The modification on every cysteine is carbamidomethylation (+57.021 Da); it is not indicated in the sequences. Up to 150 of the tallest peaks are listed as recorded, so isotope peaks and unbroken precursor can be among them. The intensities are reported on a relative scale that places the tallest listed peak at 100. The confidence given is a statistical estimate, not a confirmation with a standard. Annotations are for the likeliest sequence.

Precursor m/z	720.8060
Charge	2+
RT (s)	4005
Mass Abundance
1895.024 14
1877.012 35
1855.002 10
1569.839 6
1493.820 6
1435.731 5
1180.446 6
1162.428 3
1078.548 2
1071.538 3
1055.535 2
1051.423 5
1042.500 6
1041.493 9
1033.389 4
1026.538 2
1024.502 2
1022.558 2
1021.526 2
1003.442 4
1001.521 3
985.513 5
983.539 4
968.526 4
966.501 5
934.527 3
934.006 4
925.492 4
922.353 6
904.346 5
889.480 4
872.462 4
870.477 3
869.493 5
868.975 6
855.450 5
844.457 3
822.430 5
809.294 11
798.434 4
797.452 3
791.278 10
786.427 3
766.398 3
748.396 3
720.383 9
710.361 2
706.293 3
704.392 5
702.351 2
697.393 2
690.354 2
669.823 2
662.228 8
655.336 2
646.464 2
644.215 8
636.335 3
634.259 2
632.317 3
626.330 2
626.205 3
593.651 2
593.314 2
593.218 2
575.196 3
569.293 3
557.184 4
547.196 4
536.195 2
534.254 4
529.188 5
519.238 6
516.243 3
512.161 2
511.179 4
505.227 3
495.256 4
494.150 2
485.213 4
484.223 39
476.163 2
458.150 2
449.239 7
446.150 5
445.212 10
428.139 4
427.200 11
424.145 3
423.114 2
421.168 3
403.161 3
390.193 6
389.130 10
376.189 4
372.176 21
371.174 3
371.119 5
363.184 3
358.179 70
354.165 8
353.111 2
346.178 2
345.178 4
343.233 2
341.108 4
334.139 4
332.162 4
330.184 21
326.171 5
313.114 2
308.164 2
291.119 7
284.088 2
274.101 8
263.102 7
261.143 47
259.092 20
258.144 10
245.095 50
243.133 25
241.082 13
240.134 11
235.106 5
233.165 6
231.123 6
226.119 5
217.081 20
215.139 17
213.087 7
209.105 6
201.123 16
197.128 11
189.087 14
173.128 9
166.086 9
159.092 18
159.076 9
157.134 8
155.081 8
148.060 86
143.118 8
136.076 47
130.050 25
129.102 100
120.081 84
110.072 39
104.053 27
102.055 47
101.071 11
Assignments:
148.060: y1 +E
261.143: y2 +L
390.193: y3 +E
519.238: y4 +E
632.317: y5 +L
217.081: b2 +SE
274.101: b3 +G
389.130: b4 +D
476.163: b5 +S
547.196: b6 +A
662.228: b7 +D
809.294: b8 +F
1051.423: b10 +LE
1180.446: b11 +E
130.050: y1-H2O
243.133: y2-H2O
372.176: y3-H2O
371.119: b4-H2O
458.150: b5-H2O
529.188: b6-H2O
644.215: b7-H2O
791.278: b8-H2O
189.087: a2
334.139: int. ADF
376.189: int. DFL
505.227: int. DFLE
102.055: Imm-E
120.081: Imm-F
Peptide: SEGDSADFLEELE
Assignment confidence: 99%
Mods: none; Molecular formula: C60H89N13O28; Theoretical neutral mass: 1439.5940 Da; Mass error: +2.4 ppm; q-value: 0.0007; Protein match: VIP peptides (Vip, P32648); Protein positions: 157-169; Precursor neutral mass: 1439.597 Da; Stretches of unproven order: S1-E2

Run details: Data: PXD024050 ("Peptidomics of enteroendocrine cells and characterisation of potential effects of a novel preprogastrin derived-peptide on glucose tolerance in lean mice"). Species of origin: Mus musculus. The experiment did not involve protease digestion of the sample. The mass spectrometer was Q Exactive.